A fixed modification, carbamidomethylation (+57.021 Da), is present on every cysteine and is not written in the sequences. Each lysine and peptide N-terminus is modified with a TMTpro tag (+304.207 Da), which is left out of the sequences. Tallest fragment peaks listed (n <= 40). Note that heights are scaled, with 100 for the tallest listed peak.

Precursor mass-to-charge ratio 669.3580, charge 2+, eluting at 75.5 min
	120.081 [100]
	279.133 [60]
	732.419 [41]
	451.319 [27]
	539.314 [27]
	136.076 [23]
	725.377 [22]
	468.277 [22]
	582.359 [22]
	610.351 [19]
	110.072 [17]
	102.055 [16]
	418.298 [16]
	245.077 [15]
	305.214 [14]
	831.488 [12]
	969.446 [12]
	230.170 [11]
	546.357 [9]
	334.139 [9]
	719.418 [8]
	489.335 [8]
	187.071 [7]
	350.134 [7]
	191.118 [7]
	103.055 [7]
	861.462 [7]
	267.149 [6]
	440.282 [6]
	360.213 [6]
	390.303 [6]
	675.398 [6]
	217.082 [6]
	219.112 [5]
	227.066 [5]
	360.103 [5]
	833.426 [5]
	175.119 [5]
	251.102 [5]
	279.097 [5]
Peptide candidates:
1) IAGADVPMPY (confident, 99%)
Modified residues: only the fixed ones
Calculated monoisotopic mass: 1336.7022 Da
Observed mass: 1336.701 Da
Residues whose order the peaks leave open: A4-D5, P7-M8, P9-Y10
Fragment assignments: 136.076 (imm Y) | 279.133 (y2) | 305.214 (intact tag) | 390.303 (a1) | 418.298 (b1) | 489.335 (b2) | 546.357 (b3) | 732.419 (b5) | 831.488 (b6)

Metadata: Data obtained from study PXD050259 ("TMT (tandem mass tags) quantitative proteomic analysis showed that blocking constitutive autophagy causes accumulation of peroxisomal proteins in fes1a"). Source organism: Arabidopsis thaliana. Recorded for this sample: material: seedlings; medium: MS solid medium. The peptides result from digestion with trypsin. The instrument was Q Exactive HF, and the fragmentation method was HCD.